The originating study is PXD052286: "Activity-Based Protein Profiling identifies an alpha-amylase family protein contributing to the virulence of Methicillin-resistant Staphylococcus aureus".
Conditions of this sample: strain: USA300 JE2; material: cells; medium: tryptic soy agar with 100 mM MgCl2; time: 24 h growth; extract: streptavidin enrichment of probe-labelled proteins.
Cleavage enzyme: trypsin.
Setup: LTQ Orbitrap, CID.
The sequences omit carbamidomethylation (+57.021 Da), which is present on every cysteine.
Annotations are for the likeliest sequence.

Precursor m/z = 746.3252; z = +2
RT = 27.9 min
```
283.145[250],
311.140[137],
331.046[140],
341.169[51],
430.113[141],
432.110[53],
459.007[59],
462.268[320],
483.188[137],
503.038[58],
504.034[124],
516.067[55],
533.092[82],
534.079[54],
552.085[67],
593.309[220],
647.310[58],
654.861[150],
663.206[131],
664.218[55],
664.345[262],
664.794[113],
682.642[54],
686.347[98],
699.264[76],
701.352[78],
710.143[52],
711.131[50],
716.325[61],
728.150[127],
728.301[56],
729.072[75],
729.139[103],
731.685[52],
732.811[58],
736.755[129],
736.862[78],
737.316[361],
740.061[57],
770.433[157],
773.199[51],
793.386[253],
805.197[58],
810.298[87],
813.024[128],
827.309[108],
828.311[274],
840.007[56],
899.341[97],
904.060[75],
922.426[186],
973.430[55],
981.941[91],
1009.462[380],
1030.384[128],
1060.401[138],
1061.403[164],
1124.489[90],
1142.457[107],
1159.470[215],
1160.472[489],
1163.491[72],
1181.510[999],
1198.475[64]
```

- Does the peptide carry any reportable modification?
  The answer is no.

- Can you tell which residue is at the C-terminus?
  Arginine [R].

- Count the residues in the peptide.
  Residues: 13.

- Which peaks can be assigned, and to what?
  462.27 y4 | 593.31 y5 | 664.35 y6 | 793.39 y7 | 922.43 y8 | 1009.46 y9 | 1124.49 y10 | 1181.51 y11 | 664.79 y12^2+ | 311.14 b2 | 483.19 b4 | 699.26 b6 | 828.31 b7 | 899.34 b8 | 1030.38 b9 | 1163.49 y11-H2O | 810.30 b7-H2O | 1198.48 b11-H2O | 283.15 a2 | 737.32 precursor-H2O^2+

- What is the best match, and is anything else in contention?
  YFGDSEEAMSVTR
Confidence: almost certain, 99%
Next best: n/a

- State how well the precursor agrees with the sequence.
  That is an error of +0.7 ppm, since the calculated m/z is 746.3247.

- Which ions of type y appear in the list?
  y4, y5, y6, y7, y8, y9, y10, y11 and y12.

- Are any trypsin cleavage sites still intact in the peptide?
  The peptide contains none.